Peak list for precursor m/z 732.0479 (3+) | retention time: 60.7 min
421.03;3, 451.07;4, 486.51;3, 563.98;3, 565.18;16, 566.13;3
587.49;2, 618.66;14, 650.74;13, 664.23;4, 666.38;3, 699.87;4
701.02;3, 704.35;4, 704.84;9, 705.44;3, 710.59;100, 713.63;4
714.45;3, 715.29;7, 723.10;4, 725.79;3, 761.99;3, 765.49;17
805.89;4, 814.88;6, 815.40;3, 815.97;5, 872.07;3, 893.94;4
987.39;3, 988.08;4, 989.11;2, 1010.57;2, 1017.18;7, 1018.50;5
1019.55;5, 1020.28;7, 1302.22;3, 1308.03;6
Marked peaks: y1 at 451.07 | y2 at 565.18 | y2 M+1 at 566.13 | b8^2+ at 650.74 | y3 at 664.23 | b9^2+ at 715.29 | y4 at 765.49 | b11^2+ at 815.40
Putative peptide: [+304.2071]-REM[+15.9949]FAETDETVNK[+304.2071]
Match probability: 90%
Next best: -
Mods: a TMTpro tag on the N-terminus, oxidation on M3 and a TMTpro tag on K13
Monoisotopic mass: 2193.1233 Da
Precursor mass error: -0.6 ppm
Observed mass: 2193.122 Da
Order not fixed by the main ion series: R1-D8

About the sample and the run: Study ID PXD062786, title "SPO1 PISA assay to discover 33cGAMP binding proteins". The analysed material came from Bacillus phage SPO1. Sample details: material: phage-infected cell lysate; extract: soluble protein after heat treatment (PISA); multiplexed conditions: buffer control, 3′3′-cGAMP 200 µM, 3′3′-cGG 200 µM; heat gradient 48–58 °C. The digesting enzyme was trypsin. Setup: Orbitrap Eclipse, CID. Fragment masses are of low resolution, good to about 0.5 m/z.